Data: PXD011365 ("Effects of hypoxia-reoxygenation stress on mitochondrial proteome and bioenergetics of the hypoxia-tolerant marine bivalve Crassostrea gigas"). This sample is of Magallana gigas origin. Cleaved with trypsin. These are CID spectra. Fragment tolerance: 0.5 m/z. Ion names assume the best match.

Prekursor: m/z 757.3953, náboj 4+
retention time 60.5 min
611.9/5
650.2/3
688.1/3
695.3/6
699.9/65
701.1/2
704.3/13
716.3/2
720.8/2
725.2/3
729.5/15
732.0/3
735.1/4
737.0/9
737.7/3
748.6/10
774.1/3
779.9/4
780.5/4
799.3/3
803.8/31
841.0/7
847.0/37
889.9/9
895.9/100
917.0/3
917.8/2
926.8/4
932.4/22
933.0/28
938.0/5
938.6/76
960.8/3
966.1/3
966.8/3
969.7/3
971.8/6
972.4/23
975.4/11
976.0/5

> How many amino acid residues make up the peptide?
Residue count: 25.

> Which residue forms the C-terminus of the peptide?
Lysine, symbol K.

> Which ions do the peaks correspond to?
917.0 y15^2+, 737.0 y18^3+, 803.8 y20^3+, 895.9 y22^3+

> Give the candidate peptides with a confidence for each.
ITQFEAEFLDHVKGHQQEMLTQIRK (prob. 99%)

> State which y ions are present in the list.
y15, y18, y20 and y22.

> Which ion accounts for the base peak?
mz=895.9; ion=y22^3+; description=the last 22 residues (FEAEFLDHVKGHQQEMLTQIRK), charge 3+